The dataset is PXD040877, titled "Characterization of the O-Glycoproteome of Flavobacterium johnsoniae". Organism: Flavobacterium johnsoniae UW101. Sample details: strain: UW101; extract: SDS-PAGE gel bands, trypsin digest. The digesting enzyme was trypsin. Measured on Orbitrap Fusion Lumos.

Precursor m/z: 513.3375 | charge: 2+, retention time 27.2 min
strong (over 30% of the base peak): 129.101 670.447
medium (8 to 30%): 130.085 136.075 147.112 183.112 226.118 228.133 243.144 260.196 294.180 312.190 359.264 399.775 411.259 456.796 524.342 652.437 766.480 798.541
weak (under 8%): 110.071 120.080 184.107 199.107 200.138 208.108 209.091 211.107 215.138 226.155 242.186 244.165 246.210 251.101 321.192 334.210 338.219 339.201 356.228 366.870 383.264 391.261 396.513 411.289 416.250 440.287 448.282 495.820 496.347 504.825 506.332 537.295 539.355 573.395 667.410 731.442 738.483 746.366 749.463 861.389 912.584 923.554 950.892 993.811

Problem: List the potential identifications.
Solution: {"LNKPTIVLK": "99%"}

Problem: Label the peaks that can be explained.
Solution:
129.10,y1-H2O
130.09,y1-NH3
147.11,y1
199.11,internal-PT
200.14,a2
211.11,b2-NH3
215.14,internal-TI
226.16,internal-KP
228.13,b2
242.19,y2-H2O
243.14,internal-NK
260.20,y2
294.18,internal-PTI-H2O
312.19,internal-PTI
334.21,b6++
338.22,b3-H2O
339.20,b3-NH3
356.23,b3
359.26,y3
391.26,y7-NH3++
399.78,y7++
411.26,internal-PTIV
440.29,b8++
448.28,y8-NH3++
456.80,y8++
504.83,parent-NH3++
524.34,internal-PTIVL
537.30,b5-NH3
573.40,y5
652.44,y6-H2O
667.41,b6
670.45,y6
738.48,a7
766.48,b7
798.54,y7
912.58,y8